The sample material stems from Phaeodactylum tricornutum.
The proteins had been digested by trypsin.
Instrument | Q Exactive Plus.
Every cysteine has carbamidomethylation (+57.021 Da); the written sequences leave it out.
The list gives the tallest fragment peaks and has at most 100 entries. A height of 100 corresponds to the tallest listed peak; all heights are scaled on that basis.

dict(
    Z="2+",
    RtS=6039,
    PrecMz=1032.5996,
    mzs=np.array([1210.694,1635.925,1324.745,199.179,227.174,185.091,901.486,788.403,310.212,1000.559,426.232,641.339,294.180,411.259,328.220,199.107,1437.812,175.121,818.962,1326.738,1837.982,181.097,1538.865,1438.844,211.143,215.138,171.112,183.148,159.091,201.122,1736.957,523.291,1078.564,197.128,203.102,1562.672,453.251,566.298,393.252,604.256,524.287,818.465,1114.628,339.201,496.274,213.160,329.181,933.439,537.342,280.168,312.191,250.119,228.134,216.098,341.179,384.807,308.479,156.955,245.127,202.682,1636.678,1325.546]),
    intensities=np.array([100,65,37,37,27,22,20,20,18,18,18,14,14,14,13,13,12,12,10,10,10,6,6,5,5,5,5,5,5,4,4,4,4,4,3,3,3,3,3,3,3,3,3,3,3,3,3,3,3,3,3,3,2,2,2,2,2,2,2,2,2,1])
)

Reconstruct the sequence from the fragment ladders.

Precursor m/z 1032.5996, charge 2+, neutral mass 2063.185 Da.

The y ladder begins at 19.018 (water plus a proton) and is read from the C-terminus:
y1 175.121: +156.103 = R
y? 641.339: +466.218 = a gap, left open
y? 788.403: +147.064 = F
y? 901.486: +113.083 = L/I
y? 1000.559: +99.073 = V
y? 1210.694: +210.135 = maybe L/I + P; order not shown
y? 1324.745: +114.051 = N
y? 1437.812: +113.067 = L/I
y? 1538.865: +101.053 = T
y? 1635.925: +97.060 = P
y? 1736.957: +101.032 = T
From the final y ion to the full peptide (MH+): 327.23 = a gap, left open

b ladder (N-terminus first), start = proton (1.007):
b2 227.174: +226.167 = tentatively L/I + L/I
b3 328.220: +101.046 = T

These singly charged ions give only part of the sequence: <gap 226.167>TTPTLN<gap 210.135>VLF<gap 466.218>R. I and L are not distinguished.

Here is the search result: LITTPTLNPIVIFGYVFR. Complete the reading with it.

226.167: LI, 226.168 by calculation
210.135: PI, 210.137 by calculation
466.218: GYVF, 466.222 by calculation
Peptide mass: 2063.182 Da (calculated).

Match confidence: 99%
Annotated peaks: int(TP-CO) at 171.112 | y1 at 175.121 | int(TP-H2O) at 181.097 | int(PI-CO) at 183.148 | int(TT-H2O) at 185.091 | int(IT-H2O) at 197.128 | int(TP) at 199.107 | a2 at 199.179 | int(TT) at 203.102 | int(PI) at 211.143 | int(IV) at 213.160 | int(IT) at 215.138 | b2 at 227.174 | int(LN) at 228.134 | int(PTL-H2O) at 294.180 | b3-H2O at 310.212 | int(PTL) at 312.191 | b3 at 328.220 | int(TLN) at 329.181 | b4-H2O at 411.259 | int(PTLN) at 426.232 | y5 at 641.339 | y6 at 788.403 | y14(2+) at 818.465 | y7 at 901.486 | y8 at 1000.559 | y10 at 1210.694 | y11 at 1324.745 | y12 at 1437.812 | y13 at 1538.865 | y14 at 1635.925 | y15 at 1736.957